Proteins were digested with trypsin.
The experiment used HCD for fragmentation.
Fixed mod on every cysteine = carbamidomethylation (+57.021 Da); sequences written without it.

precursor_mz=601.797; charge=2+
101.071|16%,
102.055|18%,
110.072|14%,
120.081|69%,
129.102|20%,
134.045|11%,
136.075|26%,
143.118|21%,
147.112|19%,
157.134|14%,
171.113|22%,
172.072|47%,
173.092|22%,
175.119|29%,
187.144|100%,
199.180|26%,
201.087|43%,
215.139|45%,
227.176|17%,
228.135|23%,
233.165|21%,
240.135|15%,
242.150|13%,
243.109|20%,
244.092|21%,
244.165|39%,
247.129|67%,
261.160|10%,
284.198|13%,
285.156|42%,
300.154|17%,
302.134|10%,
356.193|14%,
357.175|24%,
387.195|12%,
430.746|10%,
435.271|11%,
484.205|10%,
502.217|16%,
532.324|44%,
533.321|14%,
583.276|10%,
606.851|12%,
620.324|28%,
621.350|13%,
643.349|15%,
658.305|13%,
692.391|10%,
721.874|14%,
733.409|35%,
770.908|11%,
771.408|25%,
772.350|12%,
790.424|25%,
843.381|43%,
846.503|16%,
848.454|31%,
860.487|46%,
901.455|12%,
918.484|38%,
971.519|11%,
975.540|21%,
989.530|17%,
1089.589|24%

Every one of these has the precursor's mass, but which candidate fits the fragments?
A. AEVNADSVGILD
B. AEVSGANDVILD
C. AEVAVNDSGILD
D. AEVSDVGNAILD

Answer: D
Totals of matched b and y ions: 5 for A, 5 for B, 5 for C and 8 for D.

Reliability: 99%
Peak labels: [(134.045, "y(1) +D"), (247.129, "y(2) +L"), (201.087, "b(2) +AE"), (300.154, "b(3) +V"), (502.217, "b(5) +SD"), (658.305, "b(7) +VG"), (772.350, "b(8) +N"), (843.381, "b(9) +A"), (484.205, "b(5)-H2O"), (583.276, "b(6)-H2O"), (173.092, "a(2)"), (102.055, "Imm-E")]